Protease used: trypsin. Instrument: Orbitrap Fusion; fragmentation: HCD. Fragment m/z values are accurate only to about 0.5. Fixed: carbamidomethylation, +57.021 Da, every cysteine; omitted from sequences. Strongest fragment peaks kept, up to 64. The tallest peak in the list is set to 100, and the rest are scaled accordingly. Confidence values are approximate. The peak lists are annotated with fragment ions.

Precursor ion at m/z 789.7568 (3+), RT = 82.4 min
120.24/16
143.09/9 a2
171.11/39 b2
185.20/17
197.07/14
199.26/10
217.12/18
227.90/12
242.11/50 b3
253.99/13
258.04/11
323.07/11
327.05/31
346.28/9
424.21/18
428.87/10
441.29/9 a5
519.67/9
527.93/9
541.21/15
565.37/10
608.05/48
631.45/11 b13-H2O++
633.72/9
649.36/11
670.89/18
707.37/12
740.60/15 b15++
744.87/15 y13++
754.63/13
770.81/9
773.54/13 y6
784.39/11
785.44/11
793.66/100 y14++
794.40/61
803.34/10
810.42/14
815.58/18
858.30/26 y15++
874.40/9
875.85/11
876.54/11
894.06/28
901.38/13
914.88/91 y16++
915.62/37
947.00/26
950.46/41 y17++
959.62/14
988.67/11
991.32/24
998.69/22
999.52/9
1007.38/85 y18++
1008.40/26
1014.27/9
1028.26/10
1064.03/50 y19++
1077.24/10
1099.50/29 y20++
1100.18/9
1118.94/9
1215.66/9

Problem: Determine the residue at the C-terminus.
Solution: The residue is arginine (R).

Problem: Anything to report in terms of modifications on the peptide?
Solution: No, nothing to report.

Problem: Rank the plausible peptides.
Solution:
1) VAAINALEPEISALSDEELRAR (confidence 0.99)

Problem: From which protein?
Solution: Protein translocase subunit SecA (secA, A0A2N9AUW9), residues 25 to 46.